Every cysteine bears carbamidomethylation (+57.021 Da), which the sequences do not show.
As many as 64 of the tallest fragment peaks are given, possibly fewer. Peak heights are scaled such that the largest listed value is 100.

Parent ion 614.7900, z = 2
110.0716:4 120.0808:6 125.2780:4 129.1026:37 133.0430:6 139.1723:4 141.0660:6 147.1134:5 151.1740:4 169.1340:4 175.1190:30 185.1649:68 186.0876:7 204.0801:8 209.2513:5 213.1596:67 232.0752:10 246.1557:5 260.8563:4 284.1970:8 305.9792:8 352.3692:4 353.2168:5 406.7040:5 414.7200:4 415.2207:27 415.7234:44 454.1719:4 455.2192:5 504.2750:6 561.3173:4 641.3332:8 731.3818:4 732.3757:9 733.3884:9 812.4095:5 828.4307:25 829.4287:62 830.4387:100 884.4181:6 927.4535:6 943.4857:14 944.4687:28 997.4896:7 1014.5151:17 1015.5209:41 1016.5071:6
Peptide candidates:
1. CALNEHSLER, probability 90%
Chemical formula: C49H81N17O18S
Theoretical neutral mass: 1227.5666 Da
Error: -1.0 ppm
Cleavages seen: 5 of 9
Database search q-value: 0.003
Taxon: Homo sapiens
Precursor neutral mass: 1227.565 Da
Order taken from the database: C1-A2, N4-E5, S7-E9
Fragment assignments: 110.07: immonium H | 133.04: a1 | 175.12: y1 | 204.08: a2 | 232.08: b2 | 504.28: y4 | 641.33: y5 | 884.42: y7 | 997.49: y8

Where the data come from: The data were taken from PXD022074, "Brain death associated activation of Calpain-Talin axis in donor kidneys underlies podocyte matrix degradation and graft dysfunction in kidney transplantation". Organism(s): Homo sapiens. Sample details: run type: fraction series; material: kidney cortex biopsy, pooled; fraction: gel slice 08. Cleaved with trypsin. Acquired on Q Exactive HF.